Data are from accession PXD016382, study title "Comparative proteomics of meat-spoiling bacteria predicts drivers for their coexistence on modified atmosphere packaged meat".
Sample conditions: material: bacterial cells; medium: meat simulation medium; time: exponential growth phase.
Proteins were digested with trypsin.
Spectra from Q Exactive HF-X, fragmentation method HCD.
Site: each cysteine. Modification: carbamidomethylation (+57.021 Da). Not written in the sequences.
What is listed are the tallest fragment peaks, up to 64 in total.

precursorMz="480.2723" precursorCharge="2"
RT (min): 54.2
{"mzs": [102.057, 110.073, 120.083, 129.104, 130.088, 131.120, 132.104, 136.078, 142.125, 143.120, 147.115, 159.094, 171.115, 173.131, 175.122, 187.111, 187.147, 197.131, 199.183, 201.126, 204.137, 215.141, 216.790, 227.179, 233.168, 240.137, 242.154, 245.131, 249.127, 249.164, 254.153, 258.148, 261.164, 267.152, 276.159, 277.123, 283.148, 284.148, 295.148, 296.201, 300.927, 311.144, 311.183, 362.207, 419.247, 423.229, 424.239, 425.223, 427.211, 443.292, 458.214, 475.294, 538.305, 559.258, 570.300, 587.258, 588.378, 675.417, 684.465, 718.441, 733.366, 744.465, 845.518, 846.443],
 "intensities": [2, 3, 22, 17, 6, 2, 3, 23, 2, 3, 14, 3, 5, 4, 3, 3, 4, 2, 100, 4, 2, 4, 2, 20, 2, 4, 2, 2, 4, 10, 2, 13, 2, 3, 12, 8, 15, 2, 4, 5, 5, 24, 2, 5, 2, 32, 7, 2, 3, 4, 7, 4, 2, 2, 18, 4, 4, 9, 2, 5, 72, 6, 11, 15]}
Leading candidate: LIYFFEK (confident)
Modified residues: none | Chemical formula: C50H70N8O11 | Monoisotopic mass: 958.5164 Da | Error: +14.2 ppm | Intensity explained: 74% | Bond coverage: 6 of 6 | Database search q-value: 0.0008 | Taxon: Brochothrix thermosphacta | Order taken from the database: none
Labelled peaks: 102.057 imm(E) | 120.083 imm(F) | 129.104 y(1)-H2O | 130.088 y(1)-NH3 | 136.078 imm(Y) | 147.115 y(1) | 199.183 a(2) | 227.179 b(2) | 249.127 internal FE-CO | 258.148 y(2)-H2O | 267.152 internal FF-CO | 276.159 y(2) | 277.123 internal FE | 283.148 internal YF-CO | 295.148 internal FF | 311.144 internal YF | 423.229 y(3) | 458.214 internal YFF | 570.300 y(4) | 587.258 internal YFFE | 733.366 y(5) | 846.443 y(6)